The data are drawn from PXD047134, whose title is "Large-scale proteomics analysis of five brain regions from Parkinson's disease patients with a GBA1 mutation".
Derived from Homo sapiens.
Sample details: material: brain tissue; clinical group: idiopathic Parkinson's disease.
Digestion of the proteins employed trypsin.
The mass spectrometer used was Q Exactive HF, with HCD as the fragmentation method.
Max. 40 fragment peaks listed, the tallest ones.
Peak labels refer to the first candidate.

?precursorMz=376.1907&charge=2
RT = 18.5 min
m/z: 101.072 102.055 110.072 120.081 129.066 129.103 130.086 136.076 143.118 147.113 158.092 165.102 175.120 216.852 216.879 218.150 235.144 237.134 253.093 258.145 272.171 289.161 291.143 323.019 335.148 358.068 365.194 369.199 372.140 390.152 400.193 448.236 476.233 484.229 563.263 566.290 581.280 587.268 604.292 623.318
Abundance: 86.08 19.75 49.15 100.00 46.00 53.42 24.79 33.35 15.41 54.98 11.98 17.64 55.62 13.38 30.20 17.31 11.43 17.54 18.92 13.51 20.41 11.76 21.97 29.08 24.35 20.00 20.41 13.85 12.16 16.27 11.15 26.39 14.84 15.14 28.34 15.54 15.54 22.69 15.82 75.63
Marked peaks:
147.11: y1 +K
566.29: y5
623.32: y6 +G
129.07: b2 +GA
129.10: y1-H2O
130.09: y1-NH3
258.15: y2-NH3
587.27: b7-H2O
101.07: a2
158.09: a3
120.08: imm. F
Sequence: GAGGSFQK
ID confidence: 90%
Modifications: none
Precursor error: +1.1 ppm
Explained intensity: 45%
Bond coverage: 3 of 7
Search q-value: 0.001
Protein: Secretory carrier-associated membrane protein 4 (SCAMP4, Q969E2)
Position in protein: 178-185
Protein's organism: Homo sapiens
Precursor neutral mass: 750.367 Da